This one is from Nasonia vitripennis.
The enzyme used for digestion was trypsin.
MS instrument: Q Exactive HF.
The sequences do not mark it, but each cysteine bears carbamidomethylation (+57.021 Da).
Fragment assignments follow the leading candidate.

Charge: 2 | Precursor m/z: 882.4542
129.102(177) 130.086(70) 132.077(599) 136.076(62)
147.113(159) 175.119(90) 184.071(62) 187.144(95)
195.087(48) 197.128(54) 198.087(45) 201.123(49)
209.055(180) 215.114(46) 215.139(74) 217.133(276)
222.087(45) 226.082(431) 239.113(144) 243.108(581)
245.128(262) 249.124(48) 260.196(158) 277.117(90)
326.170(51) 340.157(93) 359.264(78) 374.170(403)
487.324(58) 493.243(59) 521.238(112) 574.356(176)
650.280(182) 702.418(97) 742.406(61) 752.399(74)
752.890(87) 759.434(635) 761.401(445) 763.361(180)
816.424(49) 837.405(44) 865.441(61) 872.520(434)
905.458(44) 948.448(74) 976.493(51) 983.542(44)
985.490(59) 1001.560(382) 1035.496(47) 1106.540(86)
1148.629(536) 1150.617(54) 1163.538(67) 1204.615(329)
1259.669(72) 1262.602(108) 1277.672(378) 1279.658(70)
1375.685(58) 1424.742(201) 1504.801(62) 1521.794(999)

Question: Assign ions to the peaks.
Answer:
- 1521.794: y13
- 759.434: y7
- 243.108: b2
- 1148.629: y10
- 761.401: y13++
- 872.520: y8
- 226.082: b2-NH3
- 374.170: int. PFE
- 1001.560: y9
- 1277.672: y11
- 217.133: int. PF-CO
- 245.128: int. PF
- 1424.742: y12
- 650.280: int. PFEFE
- 763.361: int. PFEFEL
- 129.102: y1-H2O
- 574.356: y5
- 147.113: y1
- 260.196: y2
- 521.238: int. PFEF
- 702.418: y6
- 277.117: int. FE
- 752.890: y13-NH3++
- 359.264: y3
- 752.399: y13-H2O++
- 1259.669: y11-H2O
- 130.086: y1-NH3
- 742.406: y7-NH3
- 487.324: y4
- 816.424: y14-H2O++
- 249.124: int. FE-CO
- 215.114: a2
- 983.542: y9-H2O

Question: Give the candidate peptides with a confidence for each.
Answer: NQPFEFELGQSQVIK
Assignment confidence: very strong

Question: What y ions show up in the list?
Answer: y1, y2, y3, y4, y5, y6, y7, y8, y9, y10, y11, y12 and y13.